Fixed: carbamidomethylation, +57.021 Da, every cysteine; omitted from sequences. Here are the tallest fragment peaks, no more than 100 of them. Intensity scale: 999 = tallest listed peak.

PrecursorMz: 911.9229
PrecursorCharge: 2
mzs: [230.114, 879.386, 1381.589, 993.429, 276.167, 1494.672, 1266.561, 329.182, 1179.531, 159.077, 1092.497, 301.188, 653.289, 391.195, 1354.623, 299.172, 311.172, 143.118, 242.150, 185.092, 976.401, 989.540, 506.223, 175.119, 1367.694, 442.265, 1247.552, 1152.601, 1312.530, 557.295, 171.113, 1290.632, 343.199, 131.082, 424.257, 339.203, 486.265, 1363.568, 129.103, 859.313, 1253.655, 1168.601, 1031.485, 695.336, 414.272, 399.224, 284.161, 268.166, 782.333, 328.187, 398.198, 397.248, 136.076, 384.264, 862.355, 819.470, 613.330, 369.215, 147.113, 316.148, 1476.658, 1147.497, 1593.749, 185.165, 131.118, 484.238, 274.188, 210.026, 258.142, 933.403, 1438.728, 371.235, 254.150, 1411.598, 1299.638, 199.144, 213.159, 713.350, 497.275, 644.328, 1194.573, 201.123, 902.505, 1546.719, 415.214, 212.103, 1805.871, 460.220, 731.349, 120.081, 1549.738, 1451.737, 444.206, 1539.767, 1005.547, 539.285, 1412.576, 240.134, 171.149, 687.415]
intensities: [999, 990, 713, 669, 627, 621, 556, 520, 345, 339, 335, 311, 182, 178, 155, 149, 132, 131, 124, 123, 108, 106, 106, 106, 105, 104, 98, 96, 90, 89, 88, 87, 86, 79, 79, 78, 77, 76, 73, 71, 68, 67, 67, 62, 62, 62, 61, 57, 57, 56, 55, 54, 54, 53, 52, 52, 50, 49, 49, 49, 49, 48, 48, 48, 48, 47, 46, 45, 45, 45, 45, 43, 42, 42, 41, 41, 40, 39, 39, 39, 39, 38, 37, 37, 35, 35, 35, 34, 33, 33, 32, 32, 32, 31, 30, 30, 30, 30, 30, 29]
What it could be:
1. SAAVLDSSVNPEFDDTR 99%
Explained intensity: 73%
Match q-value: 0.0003
Precursor neutral mass: 1821.831 Da
Peaks accounted for: 120.081 is imm. F | 131.082 is a(2) | 143.118 is internal-AV-CO | 159.077 is b(2) | 171.113 is internal-AV | 175.119 is y(1) | 185.165 is internal-VL-CO | 212.103 is b(3)-H2O | 213.159 is internal-VL | 230.114 is b(3) | 242.150 is internal-AAV | 276.167 is y(2) | 301.188 is a(4) | 311.172 is b(4)-H2O | 316.148 is internal-LDS | 328.187 is internal-VLD | 329.182 is b(4) | 391.195 is y(3) | 399.224 is internal-AVLD | 414.272 is a(5) | 424.257 is b(5)-H2O | 442.265 is b(5) | 506.223 is y(4) | 539.285 is b(6)-H2O | 557.295 is b(6) | 644.328 is b(7) | 653.289 is y(5) | 713.350 is b(8)-H2O | 782.333 is y(6) | 862.355 is y(7)-NH3 | 879.386 is y(7) | 976.401 is y(8)-NH3 | 993.429 is y(8) | 1092.497 is y(9) | 1179.531 is y(10) | 1266.561 is y(11) | 1363.568 is y(12)-H2O | 1381.589 is y(12) | 1476.658 is y(13)-H2O | 1494.672 is y(13) | 1593.749 is y(14)

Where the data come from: For digestion, trypsin was used. The peak lists were processed by MaxQuant, which moves fragments of known charge to their 1+ m/z.